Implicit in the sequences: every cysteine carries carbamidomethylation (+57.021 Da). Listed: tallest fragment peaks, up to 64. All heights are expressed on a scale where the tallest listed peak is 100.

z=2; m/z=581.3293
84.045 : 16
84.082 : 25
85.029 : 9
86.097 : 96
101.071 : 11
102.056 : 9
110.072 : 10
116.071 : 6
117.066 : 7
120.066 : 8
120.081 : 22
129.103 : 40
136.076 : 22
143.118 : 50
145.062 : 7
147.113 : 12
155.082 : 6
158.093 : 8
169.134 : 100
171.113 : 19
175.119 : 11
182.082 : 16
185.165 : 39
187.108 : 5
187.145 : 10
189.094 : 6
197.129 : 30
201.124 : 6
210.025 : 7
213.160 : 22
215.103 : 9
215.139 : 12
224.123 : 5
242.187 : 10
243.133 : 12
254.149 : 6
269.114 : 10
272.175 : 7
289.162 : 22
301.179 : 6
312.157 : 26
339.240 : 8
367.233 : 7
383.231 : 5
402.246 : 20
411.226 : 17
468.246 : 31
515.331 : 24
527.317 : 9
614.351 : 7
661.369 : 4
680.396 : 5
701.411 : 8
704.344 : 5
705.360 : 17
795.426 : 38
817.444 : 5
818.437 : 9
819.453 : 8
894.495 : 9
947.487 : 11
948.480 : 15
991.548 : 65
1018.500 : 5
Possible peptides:
1) AVPVDVIKASY - 99%
Mods: none; Formula: C54H88N12O16; Precursor error: -0.1 ppm; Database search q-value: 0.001; Observed mass: 1160.644 Da; Order not shown by the fragments: A1-V2, V6-I7, K8-A9
Fragment annotation: 182.08: y1, 269.11: y2, 468.25: y4, 680.40: y6, 795.43: y7, 894.50: y8, 991.55: y9, 171.11: b2, 367.23: b4, 143.12: a2, 339.24: a4, 312.16: internal PVD, 411.23: internal VPVD, 84.08: imm K-NH3, 86.10: imm L/I, 136.08: imm Y

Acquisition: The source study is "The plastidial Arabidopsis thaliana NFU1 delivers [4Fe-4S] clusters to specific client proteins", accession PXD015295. The material is from Arabidopsis thaliana. Recorded for this sample: material: seedlings; time: 14 days; extract: anti-GFP co-immunoprecipitate. The protein sample was treated with trypsin for digestion. Acquired on Q Exactive. Processing: isotope clusters collapsed and converted to charge 1; other peaks left as measured.